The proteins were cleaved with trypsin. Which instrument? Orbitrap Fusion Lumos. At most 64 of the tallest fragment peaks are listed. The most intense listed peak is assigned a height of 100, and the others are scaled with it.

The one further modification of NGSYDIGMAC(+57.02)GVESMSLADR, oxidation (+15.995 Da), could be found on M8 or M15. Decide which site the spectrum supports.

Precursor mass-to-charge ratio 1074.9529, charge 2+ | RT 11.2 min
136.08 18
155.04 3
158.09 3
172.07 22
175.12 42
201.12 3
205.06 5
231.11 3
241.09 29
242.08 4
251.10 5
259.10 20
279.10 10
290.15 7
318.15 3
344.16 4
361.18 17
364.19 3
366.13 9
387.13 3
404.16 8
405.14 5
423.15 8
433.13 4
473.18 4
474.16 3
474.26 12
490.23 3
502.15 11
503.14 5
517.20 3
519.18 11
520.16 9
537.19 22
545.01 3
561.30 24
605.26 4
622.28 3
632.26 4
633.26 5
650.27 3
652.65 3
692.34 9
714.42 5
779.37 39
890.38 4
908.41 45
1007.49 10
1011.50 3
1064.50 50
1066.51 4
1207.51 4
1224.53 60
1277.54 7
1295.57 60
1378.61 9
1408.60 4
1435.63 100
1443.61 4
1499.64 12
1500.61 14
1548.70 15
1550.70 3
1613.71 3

Site = M8; peptide = NGSYDIGM(+15.99)AC(+57.02)GVESMSLADR. Checked against y10 at 1064.50, y11 at 1224.53 and y12 at 1295.57: M8 fits, no fit for M15.

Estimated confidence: 99%
Peak annotations: y1 = 175.12, y2 = 290.15, y3 = 361.18, y4 = 474.26, y5 = 561.30, y6 = 692.34, y7 = 779.37, y8 = 908.41, y9 = 1007.49, y10 = 1064.50, y11 = 1224.53, y12 = 1295.57, b2 = 172.07, b3 = 259.10, b5 = 537.19, b6 = 650.27, y1-NH3 = 158.09, y3-NH3 = 344.16, y11-NH3 = 1207.51, y13-CH4SO = 1378.61, y14-CH4SO = 1435.63, y15-CH4SO = 1548.70, b2-NH3 = 155.04, b3-H2O = 241.09, b3-NH3 = 242.08, b4-H2O = 404.16, b4-NH3 = 405.14, b5-H2O = 519.18, b5-NH3 = 520.16, b6-H2O = 632.26, a3 = 231.11, internal SL = 201.12, internal GM(+15.99) = 205.06, internal SY = 251.10, internal YD = 279.10, internal IGM(+15.99) = 318.15, internal SYD = 366.13, internal GSYD = 423.15, imm Y = 136.08